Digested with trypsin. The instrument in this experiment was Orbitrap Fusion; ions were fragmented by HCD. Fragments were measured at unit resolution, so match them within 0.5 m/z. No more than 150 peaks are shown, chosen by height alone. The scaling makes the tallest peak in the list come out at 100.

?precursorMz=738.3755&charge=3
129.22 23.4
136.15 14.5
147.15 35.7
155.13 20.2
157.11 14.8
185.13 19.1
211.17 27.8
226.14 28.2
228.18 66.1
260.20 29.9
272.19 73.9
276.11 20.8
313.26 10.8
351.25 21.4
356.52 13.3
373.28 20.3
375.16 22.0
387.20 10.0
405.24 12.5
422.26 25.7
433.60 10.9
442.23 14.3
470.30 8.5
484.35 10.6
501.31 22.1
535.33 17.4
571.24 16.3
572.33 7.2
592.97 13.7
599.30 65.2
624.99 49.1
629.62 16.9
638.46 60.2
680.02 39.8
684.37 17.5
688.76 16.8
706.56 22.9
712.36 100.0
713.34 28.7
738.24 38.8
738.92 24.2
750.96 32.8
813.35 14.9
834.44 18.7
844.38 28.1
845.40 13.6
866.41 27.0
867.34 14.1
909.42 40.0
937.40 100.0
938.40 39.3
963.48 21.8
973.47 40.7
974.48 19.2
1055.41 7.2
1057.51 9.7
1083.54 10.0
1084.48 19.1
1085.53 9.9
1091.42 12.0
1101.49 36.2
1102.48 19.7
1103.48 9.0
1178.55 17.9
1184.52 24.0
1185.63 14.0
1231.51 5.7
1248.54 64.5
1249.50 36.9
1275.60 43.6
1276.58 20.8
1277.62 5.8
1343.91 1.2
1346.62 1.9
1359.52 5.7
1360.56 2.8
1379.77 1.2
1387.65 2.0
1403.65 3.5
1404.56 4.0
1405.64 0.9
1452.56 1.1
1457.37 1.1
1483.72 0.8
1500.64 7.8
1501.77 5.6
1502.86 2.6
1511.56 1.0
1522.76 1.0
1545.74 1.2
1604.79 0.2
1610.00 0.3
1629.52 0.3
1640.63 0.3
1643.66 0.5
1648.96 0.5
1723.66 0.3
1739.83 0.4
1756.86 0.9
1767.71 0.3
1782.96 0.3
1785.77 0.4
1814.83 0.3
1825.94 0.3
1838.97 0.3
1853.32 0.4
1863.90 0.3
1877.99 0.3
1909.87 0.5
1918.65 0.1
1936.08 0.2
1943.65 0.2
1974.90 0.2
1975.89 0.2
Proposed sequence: RQANELPGAPSQEEAVIAFGK with an M+1 precursor, 85%
Modified residues: none
Elemental formula: C96H154N28O32
Observed mass: 2212.105 Da (M+1 peak)
Fragment matches:
147.15  y1
351.25  y3
356.52  b6++
405.24  b7++ or y4-NH3
422.26  y4
433.60  b8++
442.23  a4
470.30  b4
535.33  y5
571.24  a5
599.30  b5
624.99  b12++
638.46  y12++
684.37  a6
712.36  b6
713.34  b6 13C
750.96  y15++
834.44  y8
866.41  b8
867.34  b8 13C
909.42  a9
937.40  b9
938.40  b9 13C
963.48  y9
1091.42  y10
1178.55  y11
1231.51  b12-H2O
1275.60  y12
1276.58  y12 13C
1403.65  y14
1500.64  y15
1501.77  y15 13C